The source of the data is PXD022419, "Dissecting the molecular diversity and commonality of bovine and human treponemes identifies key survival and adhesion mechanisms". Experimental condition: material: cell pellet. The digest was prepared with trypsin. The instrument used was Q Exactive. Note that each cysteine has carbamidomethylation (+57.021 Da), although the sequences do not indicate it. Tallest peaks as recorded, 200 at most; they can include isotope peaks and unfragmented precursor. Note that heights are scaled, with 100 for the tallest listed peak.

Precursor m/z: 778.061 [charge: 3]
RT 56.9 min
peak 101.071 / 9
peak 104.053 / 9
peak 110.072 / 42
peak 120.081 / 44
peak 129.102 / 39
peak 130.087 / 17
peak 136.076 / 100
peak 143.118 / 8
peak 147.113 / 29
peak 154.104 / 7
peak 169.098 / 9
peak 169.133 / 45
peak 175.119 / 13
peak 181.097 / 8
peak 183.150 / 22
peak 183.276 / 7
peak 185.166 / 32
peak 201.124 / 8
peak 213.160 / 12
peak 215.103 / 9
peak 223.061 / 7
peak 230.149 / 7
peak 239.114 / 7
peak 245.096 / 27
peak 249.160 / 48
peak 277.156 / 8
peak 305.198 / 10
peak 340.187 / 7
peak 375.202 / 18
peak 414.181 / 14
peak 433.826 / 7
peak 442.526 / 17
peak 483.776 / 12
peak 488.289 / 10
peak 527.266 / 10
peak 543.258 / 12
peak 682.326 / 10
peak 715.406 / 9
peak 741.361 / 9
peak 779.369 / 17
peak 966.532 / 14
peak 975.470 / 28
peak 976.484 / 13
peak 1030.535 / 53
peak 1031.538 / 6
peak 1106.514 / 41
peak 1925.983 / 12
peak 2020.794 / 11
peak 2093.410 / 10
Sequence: YLGGAHTFQMPVPM(+15.99)ANIINGGK
Certainty: 0.90
Modified residues: oxidation on M14; Molecular formula: C104H162N28O29S2; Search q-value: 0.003; Source protein: Enolase (eno, A0AAE6M6D2); Protein positions: 133-154; Order taken from the database: Y1-L2, G3-Q9, P11-V12, P13-A15, N16-I17, N19-G21
Fragment annotation:
101.071 immonium Q
104.053 immonium M
110.072 immonium H
120.081 immonium F
129.102 y_1-H2O
130.087 y_1-NH3
136.076 immonium Y
147.113 y_1
239.114 internal HT
245.096 internal PM(+15.99)
249.160 a_2
277.156 b_2
375.202 y_4
488.289 y_5
543.258 internal PM(+15.99)ANI
682.326 b_7-H2O
715.406 y_7
975.470 b_9
1030.535 y_10
1031.538 y_10 M+1
1106.514 b_10